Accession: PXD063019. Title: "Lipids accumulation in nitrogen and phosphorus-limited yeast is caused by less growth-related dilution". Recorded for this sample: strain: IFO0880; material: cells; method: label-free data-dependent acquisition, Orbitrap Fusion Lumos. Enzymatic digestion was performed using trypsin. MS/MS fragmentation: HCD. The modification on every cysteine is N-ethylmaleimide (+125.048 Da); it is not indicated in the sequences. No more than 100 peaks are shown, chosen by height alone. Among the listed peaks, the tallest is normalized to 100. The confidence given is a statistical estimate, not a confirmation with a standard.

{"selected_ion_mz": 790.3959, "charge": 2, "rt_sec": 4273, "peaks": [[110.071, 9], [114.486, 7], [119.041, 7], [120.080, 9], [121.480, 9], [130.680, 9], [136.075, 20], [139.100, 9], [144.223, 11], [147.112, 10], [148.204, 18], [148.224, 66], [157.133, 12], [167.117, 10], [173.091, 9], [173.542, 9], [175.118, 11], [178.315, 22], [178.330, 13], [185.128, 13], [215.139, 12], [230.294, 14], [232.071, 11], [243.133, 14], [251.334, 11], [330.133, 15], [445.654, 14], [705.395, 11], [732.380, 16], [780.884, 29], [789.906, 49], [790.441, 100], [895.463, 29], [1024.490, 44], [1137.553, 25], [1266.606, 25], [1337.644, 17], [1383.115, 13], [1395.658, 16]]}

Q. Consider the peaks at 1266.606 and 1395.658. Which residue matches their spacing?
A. The residue matching the gap of 129.052 is glutamate (E), residue mass 129.043.

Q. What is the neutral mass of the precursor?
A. It is 1578.777 Da, since (m/z − 1.00728) × 2 gives that value.

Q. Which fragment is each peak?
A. 175.12 y1 +R | 732.38 y6 | 1024.49 y8 +EY | 1266.61 y10 +EL | 1395.66 y11 +E | 185.13 b2 +LA | 167.12 b2-H2O | 157.13 a2 | 136.08 imm Y

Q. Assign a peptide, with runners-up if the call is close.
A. LAEELEYSELLDR
Est. probability: 0.99

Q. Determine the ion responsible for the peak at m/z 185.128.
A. m/z 185.128 represents b2, namely the first 2 residues (LA), charge 1+.

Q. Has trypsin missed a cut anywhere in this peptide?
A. It has none.